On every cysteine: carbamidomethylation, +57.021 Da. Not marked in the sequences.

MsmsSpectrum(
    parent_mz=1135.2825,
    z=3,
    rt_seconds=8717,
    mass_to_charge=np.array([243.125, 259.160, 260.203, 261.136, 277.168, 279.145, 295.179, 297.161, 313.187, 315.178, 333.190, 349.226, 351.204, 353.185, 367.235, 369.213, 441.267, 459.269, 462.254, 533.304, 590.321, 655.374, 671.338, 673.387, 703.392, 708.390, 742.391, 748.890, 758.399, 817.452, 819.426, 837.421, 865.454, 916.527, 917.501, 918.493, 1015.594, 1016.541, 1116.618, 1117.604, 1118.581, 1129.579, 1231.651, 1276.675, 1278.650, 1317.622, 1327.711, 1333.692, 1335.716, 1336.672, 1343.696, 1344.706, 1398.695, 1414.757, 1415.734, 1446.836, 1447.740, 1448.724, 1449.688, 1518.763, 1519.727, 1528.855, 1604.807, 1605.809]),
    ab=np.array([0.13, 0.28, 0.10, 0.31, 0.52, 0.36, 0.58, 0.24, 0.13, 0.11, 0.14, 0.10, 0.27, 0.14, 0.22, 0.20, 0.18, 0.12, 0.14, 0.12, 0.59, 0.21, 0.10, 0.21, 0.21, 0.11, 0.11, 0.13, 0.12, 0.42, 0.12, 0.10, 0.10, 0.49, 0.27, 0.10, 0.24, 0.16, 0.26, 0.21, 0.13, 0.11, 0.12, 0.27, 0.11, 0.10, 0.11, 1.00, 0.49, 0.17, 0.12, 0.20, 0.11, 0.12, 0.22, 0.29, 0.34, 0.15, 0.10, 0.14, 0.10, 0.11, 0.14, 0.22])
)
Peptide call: LTPFTISENLNLALNSASAIGCTVVNIGASDLK
Certainty: good, 90%
Modified residues: only the fixed ones; Molecular formula: C148H247N39O50S; Error: +16.2 ppm; Explained intensity: 37%; Cleavages seen: 14 of 32; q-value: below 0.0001; Protein: Plastin-1 (PLS1, Q14651); Organism: Homo sapiens; Observed mass: 3402.826 Da
Fragment matches: y13 (1333.692), y6 (590.321), y9 (916.527), y8 (817.452), y12 (1276.675), y11 (1116.618), y10 (1015.594), y16 iso1 (1605.809), b6-H2O (655.374), y7 (703.392), b6 (673.387), y16 (1604.807), y4 (462.254), int. VVN (313.187), b13 (1414.757), b12 (1343.696), b4 (459.269), precursor-NH3+++ (1129.579)

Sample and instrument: Species sampled: Homo sapiens. Recorded for this sample: strain: HK-2; material: cells. Protease for the digest: trypsin. Recorded with HCD fragmentation (instrument: Q Exactive).